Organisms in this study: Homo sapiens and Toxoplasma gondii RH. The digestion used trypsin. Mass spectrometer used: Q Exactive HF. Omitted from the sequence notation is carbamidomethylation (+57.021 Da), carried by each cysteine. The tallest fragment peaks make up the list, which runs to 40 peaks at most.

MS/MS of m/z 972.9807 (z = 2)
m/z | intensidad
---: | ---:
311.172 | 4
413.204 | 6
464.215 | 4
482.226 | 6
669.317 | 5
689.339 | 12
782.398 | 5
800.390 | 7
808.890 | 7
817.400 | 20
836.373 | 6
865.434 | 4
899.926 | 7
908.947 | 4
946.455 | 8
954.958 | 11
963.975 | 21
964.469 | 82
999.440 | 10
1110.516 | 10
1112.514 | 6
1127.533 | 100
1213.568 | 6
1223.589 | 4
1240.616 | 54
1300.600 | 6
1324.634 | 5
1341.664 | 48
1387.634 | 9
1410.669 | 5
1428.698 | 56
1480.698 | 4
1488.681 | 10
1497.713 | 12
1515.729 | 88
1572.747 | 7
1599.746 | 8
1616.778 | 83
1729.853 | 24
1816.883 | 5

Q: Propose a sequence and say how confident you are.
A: QSLTSSTLYFQCRPEK (confidence 99%)

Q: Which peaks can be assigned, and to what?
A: 311.172 b3-H2O | 413.204 b4-NH3 | 689.339 y5 | 808.890 y13++ | 817.400 y6 | 865.434 y14++ | 899.926 b15++ | 908.947 y15++ | 946.455 y7-H2O | 963.975 prec-H2O++ | 964.469 y7 | 1127.533 y8 | 1223.589 y9-NH3 | 1240.616 y9 | 1324.634 y10-NH3 | 1341.664 y10 | 1428.698 y11 | 1497.713 y12-H2O | 1515.729 y12 | 1572.747 b13 | 1599.746 y13-NH3 | 1616.778 y13 | 1729.853 y14 | 1816.883 y15

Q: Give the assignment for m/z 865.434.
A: mz=865.434; ion=y14++; description=the last 14 residues (LTSSTLYFQCRPEK), charge 2+

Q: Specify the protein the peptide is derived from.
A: SAG-related sequence protein SRS48E (TGVEG_442520, V4Z6P4, Toxoplasma gondii), residues 136 to 151 (other genes whose proteins hold it: 3).

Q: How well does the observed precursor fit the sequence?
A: Expected m/z 972.9778; deviation +2.9 ppm.

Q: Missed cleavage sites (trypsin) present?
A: No missed sites.